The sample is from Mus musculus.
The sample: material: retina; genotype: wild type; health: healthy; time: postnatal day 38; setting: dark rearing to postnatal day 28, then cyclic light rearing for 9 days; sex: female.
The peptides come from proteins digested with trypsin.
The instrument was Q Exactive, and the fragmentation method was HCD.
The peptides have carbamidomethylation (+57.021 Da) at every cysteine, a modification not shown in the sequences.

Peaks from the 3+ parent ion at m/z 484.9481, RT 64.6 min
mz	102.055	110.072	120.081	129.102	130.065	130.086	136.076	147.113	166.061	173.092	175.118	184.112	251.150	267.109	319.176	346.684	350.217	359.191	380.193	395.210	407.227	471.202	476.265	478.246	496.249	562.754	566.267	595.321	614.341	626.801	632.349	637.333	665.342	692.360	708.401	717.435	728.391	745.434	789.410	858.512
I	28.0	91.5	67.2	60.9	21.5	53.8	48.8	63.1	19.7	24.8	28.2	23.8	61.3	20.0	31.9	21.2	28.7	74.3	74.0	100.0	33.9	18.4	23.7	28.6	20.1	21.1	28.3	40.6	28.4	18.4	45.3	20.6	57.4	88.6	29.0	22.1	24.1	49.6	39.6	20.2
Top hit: FRQLSILVHPDK
Conf.: 0.99
Modified residues: none
Precursor mass error: -1.7 ppm
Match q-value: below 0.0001
From protein: DnaJ homolog subfamily C member 8 (Dnajc8, Q6NZB0)
Species: Mus musculus
Precursor neutral mass: 1451.822 Da
Order not fixed by the main ion series: F1-S5, P10-D11
Fragment matches: y1+ at 147.113, y3+ at 359.191, y4+ at 496.249, y5+ at 595.321, y6+ at 708.401, b5+ at 632.349, b6+ at 745.434, b7+ at 858.512, y1-H2O+ at 129.102, y1-NH3+ at 130.086, b5-H2O+ at 614.341, a6+ at 717.435, int. LVH at 350.217, imm(H) at 110.072, imm(F) at 120.081